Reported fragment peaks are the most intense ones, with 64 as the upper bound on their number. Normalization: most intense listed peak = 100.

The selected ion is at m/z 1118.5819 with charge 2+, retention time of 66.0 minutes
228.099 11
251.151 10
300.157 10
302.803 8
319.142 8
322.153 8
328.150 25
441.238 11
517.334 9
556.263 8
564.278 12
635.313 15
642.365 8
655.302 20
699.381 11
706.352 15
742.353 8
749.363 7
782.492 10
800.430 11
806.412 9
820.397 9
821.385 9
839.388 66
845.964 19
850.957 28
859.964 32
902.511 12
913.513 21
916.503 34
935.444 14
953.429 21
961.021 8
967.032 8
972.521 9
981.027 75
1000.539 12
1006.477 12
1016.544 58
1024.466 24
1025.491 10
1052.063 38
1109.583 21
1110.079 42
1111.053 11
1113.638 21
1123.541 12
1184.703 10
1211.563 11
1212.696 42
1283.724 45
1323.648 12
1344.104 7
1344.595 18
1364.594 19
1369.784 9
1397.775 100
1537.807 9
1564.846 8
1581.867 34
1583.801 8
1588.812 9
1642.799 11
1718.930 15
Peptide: VTDRNITLSLVANPSHLEAAD, secure, 99%
Modified residues: none
Monoisotopic mass: 2235.1495 Da
Precursor error: -0.1 ppm
Explained intensity: 75%
Cleavages seen: 15 of 20
Protein match: 2-oxoglutarate dehydrogenase complex component E1 (Ogdh, Q60597)
Location: 361-381
Precursor neutral mass: 2235.149 Da
Residues the ladder does not order: V1-D3, R4-I6, P14-S15
Peak labels:
251.151 → int. HL
322.153 → int. PSH
564.278 → int. PSHLE
635.313 → int. PSHLEA
642.365 → b12^2
655.302 → y6
699.381 → b6
800.430 → b7
821.385 → y8-H2O
839.388 → y8
850.957 → b16-H2O^2
859.964 → b16^2
913.513 → b8
916.503 → b17^2
953.429 → y9
961.021 → y18^2
972.521 → b18-NH3^2
981.027 → b18^2
1000.539 → b9
1006.477 → y10-H2O
1016.544 → b19^2
1024.466 → y10
1052.063 → b20^2
1109.583 → p-H2O^2
1110.079 → p-NH3^2
1113.638 → b10
1123.541 → y11
1184.703 → a11
1212.696 → b11
1283.724 → b12
1323.648 → y13
1369.784 → a13
1397.775 → b13
1537.807 → y15
1564.846 → b15-NH3
1581.867 → b15
1718.930 → b16

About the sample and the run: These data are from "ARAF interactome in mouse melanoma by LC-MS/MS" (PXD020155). The sample is from Mus musculus. Proteins were cut into peptides with trypsin. Run on Q Exactive HF-X, fragmented with HCD.